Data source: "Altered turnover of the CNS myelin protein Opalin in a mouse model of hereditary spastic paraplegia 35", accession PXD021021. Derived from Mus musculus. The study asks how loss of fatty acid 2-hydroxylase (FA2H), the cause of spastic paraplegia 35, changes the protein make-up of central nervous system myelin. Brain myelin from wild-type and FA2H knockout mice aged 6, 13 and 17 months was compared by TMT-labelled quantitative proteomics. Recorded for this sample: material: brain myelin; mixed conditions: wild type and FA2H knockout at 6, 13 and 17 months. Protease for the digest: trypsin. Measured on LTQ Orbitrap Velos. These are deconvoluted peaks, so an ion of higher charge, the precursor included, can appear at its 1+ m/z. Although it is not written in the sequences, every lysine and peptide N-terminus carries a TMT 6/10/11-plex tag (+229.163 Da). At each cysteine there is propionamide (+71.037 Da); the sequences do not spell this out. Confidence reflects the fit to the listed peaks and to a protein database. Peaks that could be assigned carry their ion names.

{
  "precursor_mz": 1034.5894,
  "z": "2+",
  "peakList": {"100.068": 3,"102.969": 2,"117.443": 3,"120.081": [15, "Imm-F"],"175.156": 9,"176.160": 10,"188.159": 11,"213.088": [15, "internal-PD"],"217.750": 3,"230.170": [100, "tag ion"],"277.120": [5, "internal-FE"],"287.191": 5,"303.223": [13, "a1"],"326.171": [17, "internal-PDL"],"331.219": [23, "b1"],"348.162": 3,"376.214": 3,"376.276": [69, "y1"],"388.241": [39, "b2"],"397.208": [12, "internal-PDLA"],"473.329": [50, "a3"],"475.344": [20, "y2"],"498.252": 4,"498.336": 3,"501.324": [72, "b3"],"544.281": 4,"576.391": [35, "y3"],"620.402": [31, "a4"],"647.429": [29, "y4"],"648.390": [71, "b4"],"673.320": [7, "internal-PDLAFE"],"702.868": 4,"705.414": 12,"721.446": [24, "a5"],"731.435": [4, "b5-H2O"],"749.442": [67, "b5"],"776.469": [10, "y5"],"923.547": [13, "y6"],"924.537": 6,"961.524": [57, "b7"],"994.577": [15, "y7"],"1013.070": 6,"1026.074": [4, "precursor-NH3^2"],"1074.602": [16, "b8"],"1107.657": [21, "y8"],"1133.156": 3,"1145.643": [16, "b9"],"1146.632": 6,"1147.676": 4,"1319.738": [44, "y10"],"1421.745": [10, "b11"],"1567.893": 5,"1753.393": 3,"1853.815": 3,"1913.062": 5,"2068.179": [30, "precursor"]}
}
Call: TGLFTPDLAFEATVK
Certainty: 0.99
Other possibilities: none in contention
Mods: only the fixed ones | Formula: C91[13C]8H156N18[15N]2O27 | Share of listed intensity explained: 89% | Order not fixed by the main ion series: P6-D7